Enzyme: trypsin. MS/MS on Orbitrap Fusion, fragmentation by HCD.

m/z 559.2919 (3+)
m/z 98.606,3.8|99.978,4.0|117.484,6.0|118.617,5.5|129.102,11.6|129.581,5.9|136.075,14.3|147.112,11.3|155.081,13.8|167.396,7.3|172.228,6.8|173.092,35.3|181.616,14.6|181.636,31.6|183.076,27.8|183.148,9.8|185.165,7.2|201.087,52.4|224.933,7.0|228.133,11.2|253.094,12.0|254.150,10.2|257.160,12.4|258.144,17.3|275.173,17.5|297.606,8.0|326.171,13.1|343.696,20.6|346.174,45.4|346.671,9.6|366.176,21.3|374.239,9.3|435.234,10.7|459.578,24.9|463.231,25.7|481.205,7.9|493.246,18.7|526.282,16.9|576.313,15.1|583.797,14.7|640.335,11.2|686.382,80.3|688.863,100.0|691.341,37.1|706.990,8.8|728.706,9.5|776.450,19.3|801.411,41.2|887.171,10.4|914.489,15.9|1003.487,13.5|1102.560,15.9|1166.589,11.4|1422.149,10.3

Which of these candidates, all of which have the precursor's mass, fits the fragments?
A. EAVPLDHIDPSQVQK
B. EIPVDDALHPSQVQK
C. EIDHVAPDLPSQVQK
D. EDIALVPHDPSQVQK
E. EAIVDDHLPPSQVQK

A fits best. Ion types: b and y; matched: 13 for A, 5 for B, 6 for C, 6 for D and 6 for E.

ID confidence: 0.99
Fragment annotation: y1-18 (129.10), y1 (147.11), a2 (173.09), b2-18 (183.08), b2 (201.09), int(QV) (228.13), int(DH) (253.09), y2-18 (257.16), y2-17 (258.14), y2 (275.17), int(PLD) (326.17), y6(2+) (343.70), int(LDH) (366.18), y3 (374.24), y12(3+) (459.58), int(PLDH) (463.23), int(DHID) (481.21), y9(2+) (526.28), int(PLDHI) (576.31), y10(2+) (583.80), y11(2+) (640.34), y6 (686.38), y12(2+) (688.86), int(PLDHID) (691.34), y7 (801.41), y8 (914.49), y10 (1166.59)